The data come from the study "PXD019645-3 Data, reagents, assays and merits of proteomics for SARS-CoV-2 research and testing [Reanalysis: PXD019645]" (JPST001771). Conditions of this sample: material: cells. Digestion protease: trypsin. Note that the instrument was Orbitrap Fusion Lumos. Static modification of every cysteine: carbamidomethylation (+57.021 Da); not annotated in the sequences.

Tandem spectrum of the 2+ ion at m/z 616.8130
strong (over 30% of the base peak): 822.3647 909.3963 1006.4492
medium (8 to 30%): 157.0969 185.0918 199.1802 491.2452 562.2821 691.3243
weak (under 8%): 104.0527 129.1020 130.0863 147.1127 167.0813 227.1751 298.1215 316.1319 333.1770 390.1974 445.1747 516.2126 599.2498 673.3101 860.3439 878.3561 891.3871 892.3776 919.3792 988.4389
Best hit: LLPSMEATGGEK (0.99)
Modifications: none
Precursor error: -0.3 ppm
Share of listed intensity explained: 97%
Cleavages seen: 9 of 11
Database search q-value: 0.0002
Marked peaks: 147.11 y1+, 333.18 y3+, 390.20 y4+, 491.25 y5+, 562.28 y6+, 691.32 y7+, 822.36 y8+, 909.40 y9+, 1006.45 y10+, 227.18 b2+, 129.10 y1-H2O+, 130.09 y1-NH3+, 673.31 y7-H2O+, 891.39 y9-H2O+, 892.38 y9-NH3+, 988.44 y10-H2O+, 199.18 a2+, 157.10 PS-CO internal, 167.08 PS-H2O internal, 185.09 PS internal, 298.12 PSM-H2O internal, 316.13 PSM internal, 445.17 PSME internal, 516.21 PSMEA internal, 104.05 imm(M)